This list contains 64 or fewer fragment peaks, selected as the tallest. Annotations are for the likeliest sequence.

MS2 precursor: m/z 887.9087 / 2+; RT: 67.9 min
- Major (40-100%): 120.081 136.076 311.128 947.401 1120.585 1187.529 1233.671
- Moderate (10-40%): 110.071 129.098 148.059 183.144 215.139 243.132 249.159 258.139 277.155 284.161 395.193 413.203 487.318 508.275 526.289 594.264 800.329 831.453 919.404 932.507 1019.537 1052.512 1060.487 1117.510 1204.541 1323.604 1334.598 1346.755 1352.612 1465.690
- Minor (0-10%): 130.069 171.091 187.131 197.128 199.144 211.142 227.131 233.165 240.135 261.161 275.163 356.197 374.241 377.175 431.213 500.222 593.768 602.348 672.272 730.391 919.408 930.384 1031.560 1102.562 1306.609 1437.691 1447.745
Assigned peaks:
| m/z | ion |
|---|---|
| 148.059 | y1 |
| 311.128 | y2 |
| 500.222 | b4 |
| 672.272 | b6 |
| 800.329 | b7 |
| 947.401 | b8 |
| 1060.487 | b9 |
| 1117.510 | b10 |
| 1204.541 | b11 |
| 930.384 | b8-NH3 |
| 1187.529 | b11-NH3 |
| 593.768 | b11-H2O²⁺ |
| 594.264 | b11-NH3²⁺ |
| 1334.598 | b12-NH3 |
| 919.408 | a8 |
| 233.165 | internal FL-CO |
| 249.159 | internal LY-CO |
| 261.161 | internal FL |
| 277.155 | internal LY |
| 110.071 | immonium H |
| 120.081 | immonium F |
| 136.076 | immonium Y |
Best match: YAQHGDQFLGSFLYE
How sure: 99%
Other contenders: none
Modified residues: none
Elemental formula: C83H111N19O25
Calculated monoisotopic mass: 1773.7999 Da
Error: +1.7 ppm
Share of listed intensity explained: 51%
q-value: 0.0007
Peptide ends: one end was not made by the enzyme

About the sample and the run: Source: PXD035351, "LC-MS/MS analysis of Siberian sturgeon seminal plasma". The sample derives from Acipenser baerii. Sample conditions: material: seminal plasma; treatment: LH-RH injection. Proteolysis was carried out with trypsin. The mass spectrometer was Orbitrap Exploris 480.